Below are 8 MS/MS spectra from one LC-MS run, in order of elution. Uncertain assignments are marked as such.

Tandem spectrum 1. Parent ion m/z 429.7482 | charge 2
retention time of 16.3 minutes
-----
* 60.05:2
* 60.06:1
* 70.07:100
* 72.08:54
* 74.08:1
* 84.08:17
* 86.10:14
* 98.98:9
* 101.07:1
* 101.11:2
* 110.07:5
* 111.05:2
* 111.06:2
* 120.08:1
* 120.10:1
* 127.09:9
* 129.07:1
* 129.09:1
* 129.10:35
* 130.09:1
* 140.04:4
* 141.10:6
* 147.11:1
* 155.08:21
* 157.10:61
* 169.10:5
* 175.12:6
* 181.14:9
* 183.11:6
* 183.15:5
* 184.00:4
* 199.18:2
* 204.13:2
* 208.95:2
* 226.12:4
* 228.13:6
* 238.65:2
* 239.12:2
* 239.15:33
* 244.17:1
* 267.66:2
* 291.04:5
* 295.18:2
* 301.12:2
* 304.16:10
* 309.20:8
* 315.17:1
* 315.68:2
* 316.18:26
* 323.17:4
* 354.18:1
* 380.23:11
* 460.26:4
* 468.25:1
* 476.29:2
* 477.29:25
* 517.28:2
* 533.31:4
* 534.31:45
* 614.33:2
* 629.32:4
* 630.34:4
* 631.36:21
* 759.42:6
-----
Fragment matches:
- imm(P), 70.07
- imm(V), 72.08
- internal GA-CO, 101.07
- internal PG-CO, 127.09
- internal GA, 129.07
- a2+, 129.10
- internal AP-CO, 141.10
- internal PG, 155.08
- b2+, 157.10
- internal AP, 169.10
- y1+, 181.14
- internal GAP, 226.12
- b3+, 228.13
- y5++, 239.15
- y6++, 267.66
- y3+, 309.20
- y7++, 316.18
- internal APGP, 323.17
- y4+, 380.23
- y5-NH3+, 460.26
- y5+, 477.29
- y6-NH3+, 517.28
- y6+, 534.31
- y7-NH3+, 614.33
- y7+, 631.36
- y9+, 759.42
Putative peptide: VGAPGPAGAR(+6) [99%]

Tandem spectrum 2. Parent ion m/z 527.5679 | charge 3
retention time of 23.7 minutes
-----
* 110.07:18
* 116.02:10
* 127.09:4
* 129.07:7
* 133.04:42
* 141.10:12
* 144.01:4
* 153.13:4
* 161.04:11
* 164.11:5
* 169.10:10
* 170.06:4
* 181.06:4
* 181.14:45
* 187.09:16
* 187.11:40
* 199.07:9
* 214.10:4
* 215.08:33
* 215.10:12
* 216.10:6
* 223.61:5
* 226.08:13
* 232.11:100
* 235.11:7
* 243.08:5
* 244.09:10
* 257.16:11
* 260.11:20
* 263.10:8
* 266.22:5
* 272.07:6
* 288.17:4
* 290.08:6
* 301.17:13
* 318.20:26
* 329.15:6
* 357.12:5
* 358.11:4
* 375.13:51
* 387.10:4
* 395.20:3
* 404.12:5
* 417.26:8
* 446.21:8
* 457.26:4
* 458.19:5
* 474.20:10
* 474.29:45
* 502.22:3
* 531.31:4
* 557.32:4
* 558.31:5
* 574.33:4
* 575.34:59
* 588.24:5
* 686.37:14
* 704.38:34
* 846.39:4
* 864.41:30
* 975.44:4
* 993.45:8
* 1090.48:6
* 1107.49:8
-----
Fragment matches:
- imm(H), 110.07
- a1+, 133.04
- y1-NH3+, 164.11
- y1+, 181.14
- internal VD-CO, 187.11
- internal VD, 215.10
- internal NE-CO, 216.10
- internal NE-H2O, 226.08
- a2+, 232.11
- internal NE, 244.09
- b2+, 260.11
- internal EC(cam)-H2O, 272.07
- y5++, 288.17
- internal EC(cam), 290.08
- y2-NH3+, 301.17
- y2+, 318.20
- internal DVN, 329.15
- b3-H2O+, 357.12
- b3+, 375.13
- internal TGVH, 395.20
- internal NEC(cam), 404.12
- y3+, 417.26
- a4+, 446.21
- y4-NH3+, 457.26
- internal DVNE, 458.19
- b4+, 474.20
- y4+, 474.29
- y5-H2O+, 557.32
- y5-NH3+, 558.31
- y5+, 575.34
- b5+, 588.24
- y6-H2O+, 686.37
- y6+, 704.38
- y7-H2O+, 846.39
- y7+, 864.41
- y8-H2O+, 975.44
- y8+, 993.45
- y9-NH3+, 1090.48
- y9+, 1107.49
Putative peptide: C(cam)VDVNEC(cam)ETGVHR(+6) [99%]

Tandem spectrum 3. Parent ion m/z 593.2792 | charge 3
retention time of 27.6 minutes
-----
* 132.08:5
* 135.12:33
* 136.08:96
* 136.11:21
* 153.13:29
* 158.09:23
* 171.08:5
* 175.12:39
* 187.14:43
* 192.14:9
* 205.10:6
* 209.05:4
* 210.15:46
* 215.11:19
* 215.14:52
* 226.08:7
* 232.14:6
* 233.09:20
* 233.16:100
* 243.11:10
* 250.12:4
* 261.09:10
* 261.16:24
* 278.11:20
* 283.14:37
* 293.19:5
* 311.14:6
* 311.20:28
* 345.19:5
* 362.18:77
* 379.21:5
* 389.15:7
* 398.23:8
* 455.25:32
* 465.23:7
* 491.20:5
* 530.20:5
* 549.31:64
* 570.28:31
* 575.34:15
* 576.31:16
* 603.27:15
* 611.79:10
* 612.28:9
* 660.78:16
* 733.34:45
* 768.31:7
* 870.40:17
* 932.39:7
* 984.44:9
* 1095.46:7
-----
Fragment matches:
- y1-H2O+, 135.12
- imm(Y), 136.08
- y1-NH3+, 136.11
- y1+, 153.13
- y2-H2O+, 192.14
- y2+, 210.15
- internal NQ-CO, 215.11
- a2+, 233.16
- internal NQ, 243.11
- internal YN-CO, 250.12
- b2+, 261.16
- internal YN, 278.11
- internal FY-CO, 283.14
- y3-H2O+, 293.19
- internal FY, 311.14
- y3+, 311.20
- y4+, 398.23
- y5+, 455.25
- internal NHYD, 530.20
- y6+, 570.28
- y11-NH3++, 612.28
- y7+, 733.34
- y8+, 870.40
- y9+, 984.44
Putative peptide: IFYNQQNHYDGSTGK(+6) [99%]

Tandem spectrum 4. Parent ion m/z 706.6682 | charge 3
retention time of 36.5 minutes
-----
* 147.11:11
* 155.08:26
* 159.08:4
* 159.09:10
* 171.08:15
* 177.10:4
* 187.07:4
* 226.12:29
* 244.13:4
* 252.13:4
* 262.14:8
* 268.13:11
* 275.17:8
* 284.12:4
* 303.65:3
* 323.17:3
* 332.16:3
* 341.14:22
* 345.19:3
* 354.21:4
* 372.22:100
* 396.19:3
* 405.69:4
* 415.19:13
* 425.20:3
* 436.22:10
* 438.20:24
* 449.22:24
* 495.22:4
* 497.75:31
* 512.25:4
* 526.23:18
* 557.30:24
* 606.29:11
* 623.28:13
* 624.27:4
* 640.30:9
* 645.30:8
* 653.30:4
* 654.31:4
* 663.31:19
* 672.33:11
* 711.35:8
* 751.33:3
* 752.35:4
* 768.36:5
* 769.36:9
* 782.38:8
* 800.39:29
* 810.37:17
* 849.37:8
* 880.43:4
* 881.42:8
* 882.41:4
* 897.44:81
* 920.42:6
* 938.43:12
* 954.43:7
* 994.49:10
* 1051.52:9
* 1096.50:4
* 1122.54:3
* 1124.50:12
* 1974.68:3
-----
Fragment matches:
- y1+, 147.11
- internal PG, 155.08
- a2+, 159.08
- internal GP(ox), 171.08
- b2+, 187.07
- internal QP, 226.12
- internal GPP, 252.13
- internal PGP(ox), 268.13
- y3+, 275.17
- b3+, 284.12
- internal AGPP, 323.17
- b4+, 341.14
- y4-H2O+, 354.21
- y4+, 372.22
- internal P(ox)GPAG, 396.19
- internal PGP(ox)P(ox)G, 438.20
- y10++, 449.22
- internal PPGADG, 495.22
- y11++, 497.75
- internal PGADGQ, 526.23
- y6+, 557.30
- b7+, 624.27
- y7-H2O+, 654.31
- y7+, 672.33
- y9-H2O+, 782.38
- y9+, 800.39
- b10+, 849.37
- y10-NH3+, 880.43
- y10+, 897.44
- y11+, 994.49
- y12+, 1051.52
- a13+, 1096.50
- y13+, 1122.54
- b13+, 1124.50
Putative peptide: GEPGP(ox)P(ox)GPAGFAGPPGADGQPGAK [25%]; else GEP(ox)GPP(ox)GPAGFAGPPGADGQPGAK [25%]; else GEPGPP(ox)GP(ox)AGFAGPPGADGQPGAK [20%]
The fragments leave the site open.

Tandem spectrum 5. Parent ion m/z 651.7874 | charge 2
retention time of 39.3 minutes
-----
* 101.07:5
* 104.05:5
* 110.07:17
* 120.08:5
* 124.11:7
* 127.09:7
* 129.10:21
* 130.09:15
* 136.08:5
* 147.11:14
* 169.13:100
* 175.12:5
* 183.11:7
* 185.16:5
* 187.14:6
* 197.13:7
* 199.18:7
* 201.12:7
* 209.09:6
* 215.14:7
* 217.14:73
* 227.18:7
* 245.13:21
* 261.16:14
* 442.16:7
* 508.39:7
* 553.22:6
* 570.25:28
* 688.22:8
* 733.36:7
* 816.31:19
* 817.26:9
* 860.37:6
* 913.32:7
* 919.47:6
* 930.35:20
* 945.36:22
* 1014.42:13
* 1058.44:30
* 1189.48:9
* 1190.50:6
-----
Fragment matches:
- imm(M), 104.05
- y1-H2O+, 129.10
- y1-NH3+, 130.09
- y1+, 147.11
- a2+, 217.14
- b2+, 245.13
- y2+, 261.16
- y5-NH3+, 553.22
- y5+, 570.25
- y7+, 816.31
- y8+, 945.36
- y9+, 1058.44
- y10+, 1189.48
Putative peptide: LMIEMDGTENK and a sodium ion in place of a proton (+21.982 Da), position not fixed by the fragments [90%]

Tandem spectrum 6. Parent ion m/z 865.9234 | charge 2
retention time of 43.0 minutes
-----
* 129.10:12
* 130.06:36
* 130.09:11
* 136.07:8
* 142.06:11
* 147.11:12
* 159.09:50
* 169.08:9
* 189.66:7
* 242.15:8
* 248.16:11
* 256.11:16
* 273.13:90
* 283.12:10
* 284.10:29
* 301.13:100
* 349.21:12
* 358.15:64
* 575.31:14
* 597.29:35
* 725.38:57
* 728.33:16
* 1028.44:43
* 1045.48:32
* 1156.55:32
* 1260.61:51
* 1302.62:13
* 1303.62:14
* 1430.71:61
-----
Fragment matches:
- y1-H2O+, 129.10
- y1-NH3+, 130.09
- imm(Y), 136.07
- y1+, 147.11
- imm(W), 159.09
- y2+, 248.16
- a2+, 273.13
- b2-H2O+, 283.12
- b2-NH3+, 284.10
- b2+, 301.13
- y3+, 349.21
- b3+, 358.15
- y5+, 575.31
- b9+, 1028.44
- b10+, 1156.55
- y11+, 1260.61
- y13+, 1430.71
Putative peptide: NWGLSVYADKPETTK plus a sodium ion in place of a proton (+21.982 Da), site not determined [90%]

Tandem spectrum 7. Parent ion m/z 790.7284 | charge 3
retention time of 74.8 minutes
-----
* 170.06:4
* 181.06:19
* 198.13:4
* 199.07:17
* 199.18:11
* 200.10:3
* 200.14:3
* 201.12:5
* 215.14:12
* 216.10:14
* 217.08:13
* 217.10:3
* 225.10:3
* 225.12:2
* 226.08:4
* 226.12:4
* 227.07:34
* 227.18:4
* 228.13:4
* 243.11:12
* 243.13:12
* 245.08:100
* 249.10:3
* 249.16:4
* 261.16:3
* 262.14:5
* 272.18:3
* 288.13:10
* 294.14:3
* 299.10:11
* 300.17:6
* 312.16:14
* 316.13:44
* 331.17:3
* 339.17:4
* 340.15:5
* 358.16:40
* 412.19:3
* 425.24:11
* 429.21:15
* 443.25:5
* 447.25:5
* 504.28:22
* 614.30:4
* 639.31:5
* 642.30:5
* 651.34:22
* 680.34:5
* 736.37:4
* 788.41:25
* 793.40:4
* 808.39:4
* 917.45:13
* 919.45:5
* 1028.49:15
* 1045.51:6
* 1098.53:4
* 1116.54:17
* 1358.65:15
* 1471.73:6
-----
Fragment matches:
- internal LI-CO, 199.18
- internal QA, 200.10
- internal LN-CO, 200.14
- internal EL-CO, 215.14
- a2+, 217.08
- internal EL-H2O, 225.12
- b2-H2O+, 227.07
- internal LI, 227.18
- internal LN, 228.13
- internal NQ, 243.11
- internal EL, 243.13
- b2+, 245.08
- y2+, 262.14
- internal IW-CO, 272.18
- internal WE-CO, 288.13
- internal IW, 300.17
- internal WE, 316.13
- b3-H2O+, 340.15
- b3+, 358.16
- internal IWE, 429.21
- y3+, 447.25
- y4+, 504.28
- y10-NH3++, 614.30
- b5-H2O+, 639.31
- y5+, 651.34
- y12++, 736.37
- y7+, 917.45
- y8-NH3+, 1028.49
- y8+, 1045.51
- y9-H2O+, 1098.53
- y9+, 1116.54
- y11+, 1358.65
- y12+, 1471.73
Putative peptide: EDLIWELLNQAQEHFGK(cam)DK [75%]

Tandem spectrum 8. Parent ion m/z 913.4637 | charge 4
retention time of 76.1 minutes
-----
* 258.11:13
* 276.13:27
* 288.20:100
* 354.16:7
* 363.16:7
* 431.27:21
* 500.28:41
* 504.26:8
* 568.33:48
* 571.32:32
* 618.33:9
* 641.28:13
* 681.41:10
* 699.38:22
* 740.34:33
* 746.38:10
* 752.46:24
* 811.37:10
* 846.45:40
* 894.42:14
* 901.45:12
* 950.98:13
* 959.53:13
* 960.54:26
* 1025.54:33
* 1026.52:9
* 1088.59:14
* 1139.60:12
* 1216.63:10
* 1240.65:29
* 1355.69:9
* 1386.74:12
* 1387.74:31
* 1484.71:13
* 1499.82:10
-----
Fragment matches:
- b2+, 276.13
- b3+, 363.16
- y3+, 431.27
- y4+, 568.33
- b6+, 618.33
- y5+, 681.41
- b8+, 746.38
- y6+, 752.46
- y15++, 901.45
- y16++, 950.98
- y9+, 1139.60
- y10+, 1240.65
- y11+, 1355.69
- y12+, 1484.71
Putative peptide: FQSAAIGALQEASEAYLVGLFEDTNLC(cam)AIHAK(cam)R [35%]

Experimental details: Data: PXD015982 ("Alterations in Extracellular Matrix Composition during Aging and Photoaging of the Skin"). The sample was prepared from Homo sapiens. Recorded for this sample: material: skin, hip; extract: cellular fraction (NaCl/CHAPS). Proteolysis: trypsin. Source instrument: LTQ Orbitrap Velos.